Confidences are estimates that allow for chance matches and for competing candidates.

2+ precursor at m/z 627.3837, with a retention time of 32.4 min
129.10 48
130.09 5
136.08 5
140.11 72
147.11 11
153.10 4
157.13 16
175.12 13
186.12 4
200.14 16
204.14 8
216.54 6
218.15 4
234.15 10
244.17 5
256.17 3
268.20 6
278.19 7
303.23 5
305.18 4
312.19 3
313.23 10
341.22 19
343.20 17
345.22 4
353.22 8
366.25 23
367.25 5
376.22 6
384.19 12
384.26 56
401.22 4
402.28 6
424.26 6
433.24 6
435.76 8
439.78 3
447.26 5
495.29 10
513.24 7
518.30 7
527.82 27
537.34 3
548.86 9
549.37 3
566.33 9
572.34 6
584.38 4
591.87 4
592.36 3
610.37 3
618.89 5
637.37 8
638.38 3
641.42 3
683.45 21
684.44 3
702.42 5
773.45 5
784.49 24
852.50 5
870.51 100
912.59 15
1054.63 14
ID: AKK(prop)PAK(prop)AAAASK, probability 0.90
Molecular formula: C56H100N16O16 | Calculated monoisotopic mass: 1252.7503 Da | Precursor mass error: +2.0 ppm | Share of listed intensity explained: 56% | Backbone bonds with an ion: 11 of 11 | Protein match: Histone H1.1 (H1-1, Q02539) | Location: 24-35 | Observed mass: 1252.753 Da | Order taken from the database: none
Identified fragments: y9 870.51, b3 384.26, y1-H2O 129.10, y10++ 527.82, b3-H2O 366.25, y7-NH3++ 343.20, b2 200.14, y10 1054.63, y1 147.11, y2 234.15, internal PAK(prop)AA 495.29, internal KK(prop) 313.23, internal PAK(prop)AAA 566.33, internal K(prop)PA 353.22, y9++ 435.76, y6 518.30, internal PAK(prop)A 424.26, y4 376.22, y7 702.42, y5 447.26, y8 773.45, y1-NH3 130.09, y9-H2O 852.50, y11++ 591.87, y3 305.18, b8++ 439.78, internal AK(prop) 256.17, internal K(prop)PAK(prop) 537.34

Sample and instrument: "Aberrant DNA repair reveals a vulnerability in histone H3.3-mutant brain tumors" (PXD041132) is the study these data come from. Organism: Homo sapiens. Sample conditions: strain: U2OS; material: cells (histone gel bands from total extract). The digest was prepared with trypsin. Data were collected with HCD fragmentation on Q Exactive HF.